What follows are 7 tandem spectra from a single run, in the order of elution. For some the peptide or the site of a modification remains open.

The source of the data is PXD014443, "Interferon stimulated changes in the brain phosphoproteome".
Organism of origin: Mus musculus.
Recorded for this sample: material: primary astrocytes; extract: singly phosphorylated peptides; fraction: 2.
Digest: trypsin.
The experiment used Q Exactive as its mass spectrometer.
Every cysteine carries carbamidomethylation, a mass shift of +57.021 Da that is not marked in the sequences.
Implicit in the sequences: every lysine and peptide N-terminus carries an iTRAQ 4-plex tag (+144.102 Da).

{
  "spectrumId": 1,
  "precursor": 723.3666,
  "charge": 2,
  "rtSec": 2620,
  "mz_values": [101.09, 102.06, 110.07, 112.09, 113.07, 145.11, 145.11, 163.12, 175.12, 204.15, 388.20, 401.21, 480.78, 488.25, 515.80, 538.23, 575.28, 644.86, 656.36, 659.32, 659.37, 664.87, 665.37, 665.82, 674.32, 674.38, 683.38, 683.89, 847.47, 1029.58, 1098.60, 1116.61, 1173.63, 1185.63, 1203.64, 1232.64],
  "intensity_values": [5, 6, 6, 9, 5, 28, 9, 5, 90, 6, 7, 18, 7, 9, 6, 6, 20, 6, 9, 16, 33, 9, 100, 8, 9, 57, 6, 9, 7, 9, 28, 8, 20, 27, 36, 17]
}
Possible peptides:
#1 SSS[Phospho]LKSSPER, 0.75
#2 SS[Phospho]SLKSSPER, 0.20
The doubt is over which residue is modified.
What each peak is (first sequence):
mz,ion
102.06,imm(E)
112.09,imm(R-NH3)
145.11,intact tag
175.12,y1
204.15,a1
388.20,b3-H3PO4
401.21,y3
480.78,y7^2
488.25,y4
575.28,y5
674.38,precursor-H3PO4^2
847.47,y6
1029.58,y8-H3PO4
1116.61,y9-H3PO4
1173.63,b9-H3PO4

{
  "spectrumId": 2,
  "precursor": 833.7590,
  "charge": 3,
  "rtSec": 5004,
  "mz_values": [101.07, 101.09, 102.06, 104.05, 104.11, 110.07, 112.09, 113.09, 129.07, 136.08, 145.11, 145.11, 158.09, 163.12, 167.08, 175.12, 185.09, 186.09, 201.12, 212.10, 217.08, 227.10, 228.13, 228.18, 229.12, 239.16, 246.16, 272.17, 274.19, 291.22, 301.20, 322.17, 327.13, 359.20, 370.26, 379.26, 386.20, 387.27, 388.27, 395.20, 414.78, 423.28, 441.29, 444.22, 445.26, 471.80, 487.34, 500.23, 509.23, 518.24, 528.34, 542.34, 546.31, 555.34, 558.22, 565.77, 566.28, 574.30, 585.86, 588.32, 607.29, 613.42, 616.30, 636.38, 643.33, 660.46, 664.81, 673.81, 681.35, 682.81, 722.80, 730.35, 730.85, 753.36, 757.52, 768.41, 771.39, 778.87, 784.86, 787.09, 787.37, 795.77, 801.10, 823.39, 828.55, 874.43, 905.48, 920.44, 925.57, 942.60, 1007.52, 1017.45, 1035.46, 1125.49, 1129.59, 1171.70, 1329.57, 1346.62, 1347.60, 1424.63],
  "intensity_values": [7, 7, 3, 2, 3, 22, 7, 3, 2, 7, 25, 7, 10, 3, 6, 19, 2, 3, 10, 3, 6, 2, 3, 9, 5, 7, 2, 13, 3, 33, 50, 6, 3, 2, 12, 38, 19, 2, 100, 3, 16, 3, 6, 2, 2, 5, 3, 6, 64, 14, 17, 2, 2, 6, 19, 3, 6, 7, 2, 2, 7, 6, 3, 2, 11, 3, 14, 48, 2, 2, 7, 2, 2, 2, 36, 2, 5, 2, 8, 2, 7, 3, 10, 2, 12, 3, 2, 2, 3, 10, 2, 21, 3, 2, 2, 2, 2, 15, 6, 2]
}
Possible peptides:
#1 GRSES[Phospho]QMDITDINAPKPK, 0.99
PTMs: phosphorylation on S5; Calculated monoisotopic mass: 2498.2566 Da
What each peak is:
mz,ion
101.07,imm(Q)
102.06,imm(E)
104.05,imm(M)
112.09,imm(R-NH3)
145.11,intact tag
158.09,internal NA-CO
186.09,internal NA
201.12,internal DI-CO
217.08,internal SE
228.13,internal IN
229.12,internal DI
274.19,y1-NH3
291.22,y1
322.17,b5-H3PO4^2
370.26,y2-H2O
379.26,y4^2
386.20,b6-H3PO4^2
388.27,y2
414.78,y5^2
441.29,internal APK
445.26,b3
471.80,y6^2
509.23,b8-H3PO4^2
528.34,y7^2
546.31,a4
555.34,internal NAPK
558.22,b8^2
565.77,b9-H3PO4^2
574.30,b4
585.86,y8^2
616.30,b10-H3PO4^2
636.38,y9^2
643.33,b5-H3PO4
660.46,y3
673.81,b11-H3PO4^2
722.80,b11^2
730.35,b12-H3PO4^2
730.85,b12-H3PO4^2 13C
757.52,y4
771.39,b6-H3PO4
787.37,b13-H3PO4^2
801.10,precursor-H3PO4^3
828.55,y5
925.57,y6-NH3
942.60,y6
1007.52,b16-H3PO4^2
1017.45,b8-H3PO4
1329.57,b10
1346.62,b11-H3PO4

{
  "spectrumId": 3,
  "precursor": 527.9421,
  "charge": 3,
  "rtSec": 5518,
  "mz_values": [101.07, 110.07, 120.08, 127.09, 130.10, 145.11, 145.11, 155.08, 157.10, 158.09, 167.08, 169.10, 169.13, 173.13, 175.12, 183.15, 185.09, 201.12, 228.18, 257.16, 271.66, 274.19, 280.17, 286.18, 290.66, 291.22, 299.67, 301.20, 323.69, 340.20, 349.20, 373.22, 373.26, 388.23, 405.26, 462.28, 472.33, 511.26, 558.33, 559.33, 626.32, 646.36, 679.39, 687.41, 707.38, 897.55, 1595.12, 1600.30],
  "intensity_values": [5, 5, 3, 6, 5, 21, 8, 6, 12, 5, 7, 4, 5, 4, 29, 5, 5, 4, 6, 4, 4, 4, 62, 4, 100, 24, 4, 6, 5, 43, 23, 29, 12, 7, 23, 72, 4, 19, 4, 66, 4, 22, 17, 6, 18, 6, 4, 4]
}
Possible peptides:
#1 LDSS[Phospho]PVLSPGNK, 0.90
#2 LDS[Phospho]SPVLSPGNK, 0.10
The doubt is over which residue is modified.
PTMs: phosphorylation on S4; Calculated monoisotopic mass: 1580.8055 Da
What each peak is (first sequence):
mz,ion
127.09,internal PG-CO
145.11,intact tag
155.08,internal PG
157.10,internal SP-CO
167.08,internal SP-H2O
173.13,internal LS-CO
185.09,internal SP
201.12,internal LS
271.66,y4-NH3^2
274.19,y1-NH3
280.17,y4^2
291.22,y1
323.69,y5^2
373.22,b2
388.23,y2-NH3
405.26,y2
462.28,y3
559.33,y4
626.32,b5-H3PO4
646.36,y5

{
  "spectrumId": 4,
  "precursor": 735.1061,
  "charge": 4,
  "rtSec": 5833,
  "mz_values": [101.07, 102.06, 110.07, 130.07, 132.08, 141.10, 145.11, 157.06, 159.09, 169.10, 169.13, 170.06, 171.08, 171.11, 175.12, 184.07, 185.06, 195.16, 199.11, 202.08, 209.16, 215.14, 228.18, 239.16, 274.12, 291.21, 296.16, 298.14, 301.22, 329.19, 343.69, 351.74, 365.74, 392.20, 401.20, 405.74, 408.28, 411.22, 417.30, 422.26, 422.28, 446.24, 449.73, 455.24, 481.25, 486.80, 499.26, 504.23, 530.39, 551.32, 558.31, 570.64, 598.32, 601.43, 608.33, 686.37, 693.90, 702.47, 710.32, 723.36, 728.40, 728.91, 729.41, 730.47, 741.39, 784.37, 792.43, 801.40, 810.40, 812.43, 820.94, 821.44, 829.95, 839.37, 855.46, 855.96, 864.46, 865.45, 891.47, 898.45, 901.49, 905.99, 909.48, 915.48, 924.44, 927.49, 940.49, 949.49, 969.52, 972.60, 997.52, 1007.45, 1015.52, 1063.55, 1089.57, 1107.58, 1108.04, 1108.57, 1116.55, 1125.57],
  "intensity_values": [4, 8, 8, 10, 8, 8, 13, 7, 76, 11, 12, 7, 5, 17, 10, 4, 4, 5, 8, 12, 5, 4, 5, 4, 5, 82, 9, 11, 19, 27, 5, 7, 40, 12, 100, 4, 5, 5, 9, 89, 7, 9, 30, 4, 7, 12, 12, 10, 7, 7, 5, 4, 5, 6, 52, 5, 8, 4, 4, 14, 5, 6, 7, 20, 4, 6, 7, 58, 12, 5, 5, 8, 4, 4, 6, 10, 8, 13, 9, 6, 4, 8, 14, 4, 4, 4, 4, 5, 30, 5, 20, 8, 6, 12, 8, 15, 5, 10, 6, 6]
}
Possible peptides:
#1 KIAELEEERS[Phospho]QGSTSNSDWMK, 0.95
PTMs: phosphorylation on S10; Calculated monoisotopic mass: 2936.3952 Da
What each peak is:
mz,ion
101.07,imm(Q)
102.06,imm(E)
145.11,intact tag
159.09,imm(W)
184.07,internal SN-H2O
202.08,internal SN
209.16,b1^2
291.21,y1
296.16,y3-NH3^2
301.22,b3^2
365.74,b4^2
417.30,b1
422.26,y2
422.28,b5^2
486.80,b6^2
530.39,b2
551.32,b7^2
601.43,b3
608.33,y3
693.90,b9^2
702.47,a4
723.36,y4
728.40,b10-H3PO4^2
728.91,b10-H3PO4^2 13C
729.41,b10-H3PO4^2 13C2
730.47,b4
792.43,b11-H3PO4^2
810.40,y5
820.94,b12-H3PO4^2
821.44,b12-H3PO4^2 13C
864.46,b13-H3PO4^2
924.44,y6
972.60,b6
1015.52,b16-H3PO4^2
1116.55,b18-H3PO4^2

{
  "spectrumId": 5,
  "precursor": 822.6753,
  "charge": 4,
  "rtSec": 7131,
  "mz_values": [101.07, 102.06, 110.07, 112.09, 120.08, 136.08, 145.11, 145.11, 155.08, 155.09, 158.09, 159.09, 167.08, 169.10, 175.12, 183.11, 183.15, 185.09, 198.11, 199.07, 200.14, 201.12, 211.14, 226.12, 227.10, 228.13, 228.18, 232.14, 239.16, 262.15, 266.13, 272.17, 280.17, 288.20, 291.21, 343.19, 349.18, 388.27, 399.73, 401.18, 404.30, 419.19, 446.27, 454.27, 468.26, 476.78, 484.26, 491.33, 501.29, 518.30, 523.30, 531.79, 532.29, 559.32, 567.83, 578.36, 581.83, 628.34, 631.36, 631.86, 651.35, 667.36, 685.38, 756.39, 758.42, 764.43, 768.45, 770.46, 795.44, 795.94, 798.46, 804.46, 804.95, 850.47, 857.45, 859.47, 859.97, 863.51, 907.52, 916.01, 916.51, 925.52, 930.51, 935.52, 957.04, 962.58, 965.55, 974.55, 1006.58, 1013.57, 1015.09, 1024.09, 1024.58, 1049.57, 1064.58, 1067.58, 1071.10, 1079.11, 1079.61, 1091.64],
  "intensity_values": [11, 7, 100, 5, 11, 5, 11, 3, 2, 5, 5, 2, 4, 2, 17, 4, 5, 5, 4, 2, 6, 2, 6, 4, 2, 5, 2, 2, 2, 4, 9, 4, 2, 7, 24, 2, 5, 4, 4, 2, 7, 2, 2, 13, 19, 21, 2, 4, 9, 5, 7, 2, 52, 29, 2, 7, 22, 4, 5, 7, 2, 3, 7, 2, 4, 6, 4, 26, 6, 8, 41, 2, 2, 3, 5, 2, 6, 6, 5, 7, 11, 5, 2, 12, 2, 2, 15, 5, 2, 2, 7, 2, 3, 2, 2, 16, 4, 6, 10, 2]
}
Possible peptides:
#1 RAEPSLHQVVLQPSRLS[Phospho]PLTQS[Phospho]PLSSR, 0.80
#2 RAEPSLHQVVLQPS[Phospho]RLSPLTQS[Phospho]PLSSR, 0.20
The doubt is over which residue is modified.
What each peak is (first sequence):
mz,ion
101.07,imm(Q)
102.06,imm(E)
110.07,imm(H)
112.09,imm(R-NH3)
145.11,intact tag
158.09,y1-NH3
167.08,internal PS-H2O
175.12,y1
183.11,internal SL-H2O
183.15,internal PL-CO
185.09,internal PS
200.14,internal QV-CO
201.12,internal SL
211.14,internal PL
226.12,internal QP
227.10,internal EP
228.13,internal QV
262.15,y2
266.13,internal HQ
280.17,y5^2
343.19,b5^2
349.18,y3
399.73,b6^2
468.26,b7^2
484.26,b3-NH3
501.29,b3
532.29,b8^2
559.32,y5
581.83,b9^2
628.34,y6-H3PO4
631.36,b10^2
631.86,b10^2 13C
667.36,b5-H2O
685.38,b5
756.39,y7-H3PO4
770.46,a6
798.46,b6
857.45,y8-H3PO4
907.52,a7
935.52,b7
1067.58,y10-H3PO4

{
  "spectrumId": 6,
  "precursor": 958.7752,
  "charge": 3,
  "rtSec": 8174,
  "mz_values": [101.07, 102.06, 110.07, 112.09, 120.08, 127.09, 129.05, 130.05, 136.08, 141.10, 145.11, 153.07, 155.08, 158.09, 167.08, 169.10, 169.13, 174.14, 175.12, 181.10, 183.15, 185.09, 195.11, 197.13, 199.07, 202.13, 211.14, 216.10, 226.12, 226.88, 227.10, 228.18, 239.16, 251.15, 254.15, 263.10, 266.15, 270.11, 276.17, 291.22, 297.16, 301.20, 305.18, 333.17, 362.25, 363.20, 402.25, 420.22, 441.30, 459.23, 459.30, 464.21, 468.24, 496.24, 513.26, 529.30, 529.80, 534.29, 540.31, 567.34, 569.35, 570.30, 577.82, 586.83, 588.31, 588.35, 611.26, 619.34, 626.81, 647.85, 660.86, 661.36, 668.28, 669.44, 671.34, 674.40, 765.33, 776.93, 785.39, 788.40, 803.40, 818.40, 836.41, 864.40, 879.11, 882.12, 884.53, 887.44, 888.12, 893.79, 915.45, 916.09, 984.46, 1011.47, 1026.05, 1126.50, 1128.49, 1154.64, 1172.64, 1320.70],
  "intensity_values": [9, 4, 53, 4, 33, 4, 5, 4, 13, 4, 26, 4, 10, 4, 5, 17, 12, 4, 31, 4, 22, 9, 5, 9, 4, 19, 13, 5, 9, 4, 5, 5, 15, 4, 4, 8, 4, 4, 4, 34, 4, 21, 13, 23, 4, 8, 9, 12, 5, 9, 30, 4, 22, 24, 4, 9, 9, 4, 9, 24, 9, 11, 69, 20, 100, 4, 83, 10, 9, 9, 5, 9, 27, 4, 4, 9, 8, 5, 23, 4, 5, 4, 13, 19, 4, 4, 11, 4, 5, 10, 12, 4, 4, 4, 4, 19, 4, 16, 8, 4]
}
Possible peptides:
#1 GMYDGPVFDLTTT[Phospho]PKGGT[Phospho]PAGSTR, 0.70
#2 GMYDGPVFDLT[Phospho]TTPKGGT[Phospho]PAGSTR, 0.15
#3 GMYDGPVFDLTT[Phospho]TPKGGT[Phospho]PAGSTR, 0.10
The doubt is over which residue is modified.
What each peak is (first sequence):
mz,ion
112.09,imm(R-NH3)
120.08,imm(F)
127.09,internal GP-CO
136.08,imm(Y)
141.10,internal PA-CO
145.11,intact tag
155.08,internal GP
158.09,y1-NH3
169.10,internal PA
169.13,internal PV-CO
174.14,a1
175.12,y1
197.13,internal PV
202.13,b1
216.10,internal AGS
226.12,internal PAG
254.15,internal GPV
263.10,internal FD
270.11,internal DGP
276.17,y2
305.18,a2
333.17,b2
363.20,y3
420.22,y4
459.23,internal PVFD
468.24,a3
496.24,b3
529.30,y10-H3PO4^2
529.80,y10-H3PO4^2 13C
570.30,y6-H2O
577.82,y11-H3PO4^2
588.31,y6
611.26,b4
626.81,y11^2
668.28,b5
671.34,y7-H3PO4
765.33,b6
785.39,y9-H3PO4
836.41,a7
864.40,b7
1011.47,b8
1126.50,b9
1154.64,y11-H3PO4

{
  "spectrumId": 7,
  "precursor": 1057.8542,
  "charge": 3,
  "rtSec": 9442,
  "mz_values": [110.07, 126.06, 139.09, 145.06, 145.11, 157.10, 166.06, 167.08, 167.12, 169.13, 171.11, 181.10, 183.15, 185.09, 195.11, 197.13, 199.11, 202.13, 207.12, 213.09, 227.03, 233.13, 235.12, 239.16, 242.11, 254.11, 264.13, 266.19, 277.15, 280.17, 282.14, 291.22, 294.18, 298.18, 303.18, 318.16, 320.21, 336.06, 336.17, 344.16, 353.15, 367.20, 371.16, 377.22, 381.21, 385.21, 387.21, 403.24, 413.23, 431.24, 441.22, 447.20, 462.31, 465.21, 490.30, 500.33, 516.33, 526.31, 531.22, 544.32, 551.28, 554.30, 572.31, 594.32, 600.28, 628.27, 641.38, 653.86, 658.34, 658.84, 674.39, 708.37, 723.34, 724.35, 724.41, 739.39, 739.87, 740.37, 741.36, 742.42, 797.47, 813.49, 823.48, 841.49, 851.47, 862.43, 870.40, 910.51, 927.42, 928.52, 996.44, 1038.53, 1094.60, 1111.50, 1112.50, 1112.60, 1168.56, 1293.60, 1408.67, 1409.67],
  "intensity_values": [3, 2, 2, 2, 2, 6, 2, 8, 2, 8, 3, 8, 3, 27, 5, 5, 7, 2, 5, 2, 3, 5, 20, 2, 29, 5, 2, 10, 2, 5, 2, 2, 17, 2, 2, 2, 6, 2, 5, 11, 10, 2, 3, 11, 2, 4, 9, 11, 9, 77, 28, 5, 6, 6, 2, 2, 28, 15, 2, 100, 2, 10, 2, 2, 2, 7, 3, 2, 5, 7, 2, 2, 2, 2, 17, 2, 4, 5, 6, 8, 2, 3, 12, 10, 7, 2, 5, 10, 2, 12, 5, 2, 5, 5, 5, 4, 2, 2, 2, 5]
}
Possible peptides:
#1 GTQLPTVSPSPPVM[Oxidation]IPTVPHTEYIEGS[Phospho]P, 0.90
PTMs: oxidation on M14 and phosphorylation on S27; Calculated monoisotopic mass: 3170.5369 Da
What each peak is:
mz,ion
110.07,imm(H)
145.11,intact tag
167.12,internal PP-CO
169.13,internal PV-CO
171.11,internal PT-CO
181.10,internal PT-H2O
185.09,y2-H3PO4
195.11,internal PP
197.13,internal PV
199.11,internal PT
202.13,b1
207.12,internal PH-CO
235.12,internal PH
242.11,y3-H3PO4
264.13,internal PSP-H2O
277.15,internal YI
280.17,internal PTV-H2O
282.14,internal PSP
294.18,internal PPV
298.18,internal PTV
303.18,b2
318.16,internal PHT-H2O
336.17,internal PHT
344.16,internal PVM[Oxidation]
371.16,y4-H3PO4
381.21,internal SPPV
385.21,internal PTVS
403.24,a3
413.23,b3-H2O
431.24,b3
441.22,internal PPVM[Oxidation]
465.21,internal PHTE
516.33,a4
526.31,b4-H2O
531.22,internal HTEY
544.32,b4
554.30,internal PPVM[Oxidation]I
628.27,internal PHTEY
641.38,b5
724.41,b6-H2O
741.36,internal PHTEYI
742.42,b6
813.49,a7
823.48,b7-H2O
841.49,b7
910.51,b8-H2O
928.52,b8
1094.60,b10-H2O
1111.50,y10-H3PO4
1112.50,y10-H3PO4 13C
1112.60,b10
1408.67,y13-H3PO4